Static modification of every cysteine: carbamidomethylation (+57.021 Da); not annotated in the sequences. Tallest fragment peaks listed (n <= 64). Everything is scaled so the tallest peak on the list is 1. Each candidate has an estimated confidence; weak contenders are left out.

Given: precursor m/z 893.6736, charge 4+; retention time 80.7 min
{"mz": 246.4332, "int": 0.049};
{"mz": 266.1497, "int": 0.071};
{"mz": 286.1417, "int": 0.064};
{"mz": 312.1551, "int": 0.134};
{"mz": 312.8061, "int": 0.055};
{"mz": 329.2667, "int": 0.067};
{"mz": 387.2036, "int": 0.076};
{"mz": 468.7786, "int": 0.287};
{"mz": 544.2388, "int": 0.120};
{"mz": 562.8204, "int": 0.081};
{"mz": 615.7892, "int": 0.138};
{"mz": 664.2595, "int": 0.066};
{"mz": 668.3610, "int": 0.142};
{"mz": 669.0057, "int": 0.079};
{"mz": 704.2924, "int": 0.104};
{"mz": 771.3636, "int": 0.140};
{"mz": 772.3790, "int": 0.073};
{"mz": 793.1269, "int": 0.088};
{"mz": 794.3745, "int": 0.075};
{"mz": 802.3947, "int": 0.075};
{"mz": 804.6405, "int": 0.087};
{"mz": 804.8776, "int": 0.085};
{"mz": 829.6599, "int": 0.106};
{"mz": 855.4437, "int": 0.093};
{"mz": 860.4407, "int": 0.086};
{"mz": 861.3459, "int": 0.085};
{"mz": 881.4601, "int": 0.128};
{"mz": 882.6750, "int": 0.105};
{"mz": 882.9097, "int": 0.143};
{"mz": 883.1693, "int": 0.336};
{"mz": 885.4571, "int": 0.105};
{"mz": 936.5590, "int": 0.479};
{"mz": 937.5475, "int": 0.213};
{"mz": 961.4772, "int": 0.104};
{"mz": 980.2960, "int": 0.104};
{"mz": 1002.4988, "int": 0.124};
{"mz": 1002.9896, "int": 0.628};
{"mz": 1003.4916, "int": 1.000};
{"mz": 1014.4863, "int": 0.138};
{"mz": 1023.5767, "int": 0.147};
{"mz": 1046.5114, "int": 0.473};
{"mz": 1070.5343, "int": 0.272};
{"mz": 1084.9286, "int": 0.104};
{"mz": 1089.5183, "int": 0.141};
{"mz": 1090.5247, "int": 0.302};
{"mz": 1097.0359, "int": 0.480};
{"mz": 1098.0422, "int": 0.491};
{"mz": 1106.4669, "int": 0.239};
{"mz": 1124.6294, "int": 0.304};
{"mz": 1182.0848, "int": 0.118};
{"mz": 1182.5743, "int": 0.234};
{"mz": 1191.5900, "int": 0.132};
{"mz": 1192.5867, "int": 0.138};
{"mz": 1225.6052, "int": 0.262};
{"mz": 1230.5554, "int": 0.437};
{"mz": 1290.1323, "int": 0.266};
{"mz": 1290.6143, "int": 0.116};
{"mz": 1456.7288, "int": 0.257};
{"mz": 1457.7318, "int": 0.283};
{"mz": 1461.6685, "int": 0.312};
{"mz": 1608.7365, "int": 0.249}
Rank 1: ESISSCNTIESGITSPSVLFWWEYEHNNRK at M+1
Probability correct: 0.90
Modifications: only the fixed ones | Elemental formula: C157H232N42O52S | Calculated mass: 3569.6521 Da | Protein match: General transcription factor 3C polypeptide 4 (GTF3C4, Q9UKN8) | Measured neutral mass: 3570.665 Da (M+1 peak)
Fragment annotation: 266.1497 = y4++, 668.3610 = y5, 1089.5183 = y8, 1461.6685 = y10, 1608.7365 = y11, 804.8776 = y11++, 1002.9896 = y15++, 669.0057 = y15+++, 1046.5114 = y16++, 1097.0359 = y17++, 1182.0848 = y19++, 1225.6052 = y20++, 1290.1323 = y21++, 664.2595 = b6, 312.1551 = b3-H2O, 861.3459 = b8-H2O, 286.1417 = internal TSP, 1003.4916 = y15++ isotope, 1090.5247 = y8 isotope

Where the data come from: This one is from Homo sapiens. Sample conditions: strain: U2OS; treatment: hydroxyurea; time: 2 h; extract: His10-SUMO-2 conjugate purification (denaturing). Protease used: trypsin. Ions fragmented via HCD.